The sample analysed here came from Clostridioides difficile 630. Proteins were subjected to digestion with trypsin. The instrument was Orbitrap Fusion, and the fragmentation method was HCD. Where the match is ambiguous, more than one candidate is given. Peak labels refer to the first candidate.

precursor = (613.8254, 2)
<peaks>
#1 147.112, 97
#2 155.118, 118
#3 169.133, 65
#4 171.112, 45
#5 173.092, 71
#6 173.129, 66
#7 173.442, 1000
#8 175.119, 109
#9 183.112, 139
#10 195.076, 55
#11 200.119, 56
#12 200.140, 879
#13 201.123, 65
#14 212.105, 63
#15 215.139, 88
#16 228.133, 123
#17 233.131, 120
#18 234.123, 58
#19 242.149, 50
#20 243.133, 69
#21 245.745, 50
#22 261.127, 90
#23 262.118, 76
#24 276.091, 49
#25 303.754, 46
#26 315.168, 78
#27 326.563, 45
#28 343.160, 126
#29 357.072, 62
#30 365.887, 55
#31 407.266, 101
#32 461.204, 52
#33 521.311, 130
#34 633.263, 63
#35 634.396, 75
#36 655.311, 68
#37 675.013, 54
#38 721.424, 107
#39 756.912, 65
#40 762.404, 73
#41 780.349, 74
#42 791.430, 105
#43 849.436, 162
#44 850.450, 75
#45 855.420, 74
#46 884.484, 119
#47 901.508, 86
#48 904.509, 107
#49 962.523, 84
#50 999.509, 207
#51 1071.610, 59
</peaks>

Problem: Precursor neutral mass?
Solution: The neutral mass is 1225.636 Da, from (m/z − 1.00728) × 2.

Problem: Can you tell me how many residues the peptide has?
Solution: Length: 10 residues.

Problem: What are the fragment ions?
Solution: 147.112 y1, 407.266 y3, 521.311 y4, 634.396 y5, 721.424 y6, 884.484 y7, 999.509 y8, 228.133 b2, 343.160 b3, 200.140 a2, 315.168 a3

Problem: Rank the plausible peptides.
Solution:
1. NIDYSINFIK | secure

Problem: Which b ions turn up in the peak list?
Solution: b2 and b3.

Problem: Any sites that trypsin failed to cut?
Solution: No missed sites.

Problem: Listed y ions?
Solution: y1, y3, y4, y5, y6, y7 and y8.